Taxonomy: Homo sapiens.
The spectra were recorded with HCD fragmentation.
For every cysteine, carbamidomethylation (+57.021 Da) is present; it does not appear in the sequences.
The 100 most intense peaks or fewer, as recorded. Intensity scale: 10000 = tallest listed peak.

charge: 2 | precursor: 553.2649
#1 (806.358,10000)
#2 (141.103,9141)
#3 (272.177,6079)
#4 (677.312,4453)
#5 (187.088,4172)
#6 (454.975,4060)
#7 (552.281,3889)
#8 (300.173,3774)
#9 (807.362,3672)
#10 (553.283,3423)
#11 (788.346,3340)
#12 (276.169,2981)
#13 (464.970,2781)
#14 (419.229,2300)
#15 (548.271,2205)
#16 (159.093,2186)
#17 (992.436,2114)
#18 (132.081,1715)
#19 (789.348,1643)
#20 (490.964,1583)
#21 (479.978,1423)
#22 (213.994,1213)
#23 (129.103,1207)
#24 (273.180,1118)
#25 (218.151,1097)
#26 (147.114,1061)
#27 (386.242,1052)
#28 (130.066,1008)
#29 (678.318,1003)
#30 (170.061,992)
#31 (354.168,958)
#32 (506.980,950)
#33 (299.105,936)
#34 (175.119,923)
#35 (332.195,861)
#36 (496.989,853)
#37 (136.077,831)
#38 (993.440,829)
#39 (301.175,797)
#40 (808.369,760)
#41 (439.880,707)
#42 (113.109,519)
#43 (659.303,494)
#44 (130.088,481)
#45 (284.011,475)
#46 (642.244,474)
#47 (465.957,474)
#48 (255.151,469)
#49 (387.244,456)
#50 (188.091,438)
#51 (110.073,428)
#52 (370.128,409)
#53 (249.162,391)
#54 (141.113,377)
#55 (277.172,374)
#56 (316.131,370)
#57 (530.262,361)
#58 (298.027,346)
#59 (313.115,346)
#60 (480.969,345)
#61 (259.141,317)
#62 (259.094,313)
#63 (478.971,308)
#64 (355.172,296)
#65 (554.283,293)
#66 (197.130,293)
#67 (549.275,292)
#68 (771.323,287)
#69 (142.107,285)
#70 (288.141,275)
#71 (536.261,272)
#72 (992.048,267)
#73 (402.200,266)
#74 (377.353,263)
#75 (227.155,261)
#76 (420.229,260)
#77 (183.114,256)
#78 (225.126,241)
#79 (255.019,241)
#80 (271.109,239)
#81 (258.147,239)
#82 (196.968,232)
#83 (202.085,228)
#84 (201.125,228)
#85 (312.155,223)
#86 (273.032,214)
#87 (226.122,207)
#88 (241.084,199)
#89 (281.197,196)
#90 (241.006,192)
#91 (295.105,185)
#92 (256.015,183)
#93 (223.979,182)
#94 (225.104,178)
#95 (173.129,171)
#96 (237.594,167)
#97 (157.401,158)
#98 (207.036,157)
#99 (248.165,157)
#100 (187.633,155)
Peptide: LWEEESNAK
Confidence in the match: very strong
Modified residues: none; Monoisotopic mass: 1104.5088 Da; Precursor mass error: +5.9 ppm; Bonds covered: 8 of 8; Source protein: Eukaryotic translation initiation factor 4E type 3 (EIF4E3, Q8N5X7); Location: 114-122; Organism: Homo sapiens; Measured neutral mass: 1104.515 Da; Order taken from the database: none
Matched peaks:
129.103,y(1)-H2O
130.088,y(1)-NH3
147.114,y(1)
159.093,immonium W
201.125,y(2)-NH3
202.085,internal-SN
218.151,y(2)
241.084,internal-EE-H2O
259.094,internal-EE
272.177,a(2)
273.180,a(2) isotope
300.173,b(2)
301.175,b(2) isotope
316.131,internal-WE
332.195,y(3)
402.200,y(4)-NH3
419.229,y(4)
420.229,y(4) isotope
530.262,y(5)-H2O
548.271,y(5)
549.275,y(5) isotope
659.303,y(6)-H2O
677.312,y(6)
678.318,y(6) isotope
788.346,y(7)-H2O
789.348,y(7)-H2O isotope
806.358,y(7)
807.362,y(7) isotope
808.369,y(7) 2nd isotope
992.436,y(8)
993.440,y(8) isotope